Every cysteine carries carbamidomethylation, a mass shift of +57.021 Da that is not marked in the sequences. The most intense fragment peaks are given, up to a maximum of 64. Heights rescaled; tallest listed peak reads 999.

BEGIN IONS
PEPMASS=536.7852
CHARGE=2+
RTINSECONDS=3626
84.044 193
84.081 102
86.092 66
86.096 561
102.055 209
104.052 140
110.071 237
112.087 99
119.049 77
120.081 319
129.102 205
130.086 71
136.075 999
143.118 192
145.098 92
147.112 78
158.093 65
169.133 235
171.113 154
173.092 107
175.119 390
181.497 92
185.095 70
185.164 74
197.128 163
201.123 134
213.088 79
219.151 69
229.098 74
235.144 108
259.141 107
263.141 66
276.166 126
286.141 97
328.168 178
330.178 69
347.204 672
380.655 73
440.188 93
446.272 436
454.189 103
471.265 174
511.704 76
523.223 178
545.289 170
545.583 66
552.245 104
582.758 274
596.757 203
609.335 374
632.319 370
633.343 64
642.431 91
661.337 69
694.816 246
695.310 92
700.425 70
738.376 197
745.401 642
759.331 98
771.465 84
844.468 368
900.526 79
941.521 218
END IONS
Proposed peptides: {"MPVLSPCLR": "firm, 99%"}
Precursor error: -1.0 ppm; Backbone bonds with an ion: 6 of 8; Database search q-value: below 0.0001; Stretches of unproven order: P6-L8
Marked peaks: 86.096 [imm(L/I)]; 104.052 [imm(M)]; 112.087 [imm(R-NH3)]; 158.093 [y1-NH3]; 175.119 [y1]; 229.098 [b2]; 328.168 [b3]; 471.265 [y8++]; 545.289 [y4]; 632.319 [y5]; 745.401 [y6]; 844.468 [y7]; 941.521 [y8]

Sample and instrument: Taxon: Toxoplasma gondii ME49. Experimental condition: strain: ME49; extract: in-gel tryptic digest. Digestion protease: trypsin. Instrument for these spectra: Orbitrap Eclipse.